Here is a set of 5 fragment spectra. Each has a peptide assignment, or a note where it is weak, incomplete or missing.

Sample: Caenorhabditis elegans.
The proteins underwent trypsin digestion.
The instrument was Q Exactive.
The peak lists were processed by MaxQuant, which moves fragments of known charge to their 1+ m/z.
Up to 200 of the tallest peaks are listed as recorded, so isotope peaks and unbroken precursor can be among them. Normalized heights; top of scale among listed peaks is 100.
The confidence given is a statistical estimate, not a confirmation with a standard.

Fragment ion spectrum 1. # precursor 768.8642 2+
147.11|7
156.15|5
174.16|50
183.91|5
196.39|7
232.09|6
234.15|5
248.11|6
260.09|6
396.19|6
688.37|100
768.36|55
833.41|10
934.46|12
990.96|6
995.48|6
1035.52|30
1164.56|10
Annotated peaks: 1035.52 -> y10 | 934.46 -> y9 | 833.41 -> y8 | 1164.56 -> y11 | 147.11 -> y1 | 232.09 -> a3 | 260.09 -> b3
First choice: DGSIETTGNLGDVMK (prob. 90%)

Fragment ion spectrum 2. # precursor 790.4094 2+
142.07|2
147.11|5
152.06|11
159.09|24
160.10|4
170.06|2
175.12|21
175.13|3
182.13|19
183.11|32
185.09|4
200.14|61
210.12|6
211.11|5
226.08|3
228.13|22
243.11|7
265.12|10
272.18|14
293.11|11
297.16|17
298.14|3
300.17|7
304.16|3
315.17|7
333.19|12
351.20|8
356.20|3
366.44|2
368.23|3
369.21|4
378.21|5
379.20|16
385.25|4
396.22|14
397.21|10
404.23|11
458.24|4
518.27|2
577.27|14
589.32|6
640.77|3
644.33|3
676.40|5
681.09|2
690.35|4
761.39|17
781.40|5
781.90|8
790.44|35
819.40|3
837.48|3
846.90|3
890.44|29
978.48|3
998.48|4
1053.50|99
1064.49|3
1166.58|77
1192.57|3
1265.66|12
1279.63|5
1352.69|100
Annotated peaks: 1352.69 -> y11 | 1053.50 -> y8 | 1166.58 -> y9 | 200.14 -> a2 | 890.44 -> y7 | 159.09 -> imm(W) | 228.13 -> b2 | 175.12 -> y1 | 761.39 -> y6 | 297.16 -> b3-H2O | 396.22 -> b4-H2O | 577.27 -> y4 | 1265.66 -> y10 | 293.11 -> internal YE | 397.21 -> b4-NH3 | 265.12 -> internal YE-CO | 781.90 -> p-NH3++ | 315.17 -> b3 | 210.12 -> b2-H2O | 781.40 -> p-H2O++ | 211.11 -> b2-NH3 | 690.35 -> y5 | 458.24 -> internal AISW | 160.10 -> imm(W) 13C | 298.14 -> b3-NH3 | 304.16 -> y2
First choice: QVSVIYEAISWER (prob. 99%)

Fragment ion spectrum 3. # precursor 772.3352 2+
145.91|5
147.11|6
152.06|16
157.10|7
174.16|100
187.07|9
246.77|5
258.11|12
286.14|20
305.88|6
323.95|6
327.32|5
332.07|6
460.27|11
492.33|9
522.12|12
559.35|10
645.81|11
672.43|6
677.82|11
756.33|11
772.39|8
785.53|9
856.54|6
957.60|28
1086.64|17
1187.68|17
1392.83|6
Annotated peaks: 258.11 -> b3 | 187.07 -> b2 | 147.11 -> y1
First choice: EGAC(cam)SVNGKC(cam)YNGK (prob. 60%)

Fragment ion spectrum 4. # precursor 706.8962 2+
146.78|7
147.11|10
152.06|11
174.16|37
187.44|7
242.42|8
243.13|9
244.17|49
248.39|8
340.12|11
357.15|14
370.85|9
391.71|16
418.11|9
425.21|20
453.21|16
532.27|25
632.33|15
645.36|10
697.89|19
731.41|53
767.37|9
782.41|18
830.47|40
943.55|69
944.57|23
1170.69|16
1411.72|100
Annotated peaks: 943.55 -> y9 | 731.41 -> y7 | 830.47 -> y8 | 697.89 -> p-H2O++ | 1170.69 -> y11 | 453.21 -> b4-NH3 | 632.33 -> y6 | 357.15 -> b3 | 340.12 -> b3-NH3
First choice: QNNILVVTDVAAR (prob. 99%)

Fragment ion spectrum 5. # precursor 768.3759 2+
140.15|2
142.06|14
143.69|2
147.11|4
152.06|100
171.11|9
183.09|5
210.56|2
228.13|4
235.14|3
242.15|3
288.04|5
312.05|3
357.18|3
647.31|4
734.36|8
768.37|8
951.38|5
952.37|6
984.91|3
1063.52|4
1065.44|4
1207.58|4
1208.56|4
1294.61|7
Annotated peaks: 171.11 -> b2 | 768.37 -> p++ | 734.36 -> y6 | 1294.61 -> y12 | 1207.58 -> y11 | 147.11 -> y1 | 1063.52 -> y9 | 242.15 -> b3
First choice: IGASGSDTLSEEEIK (prob. 90%)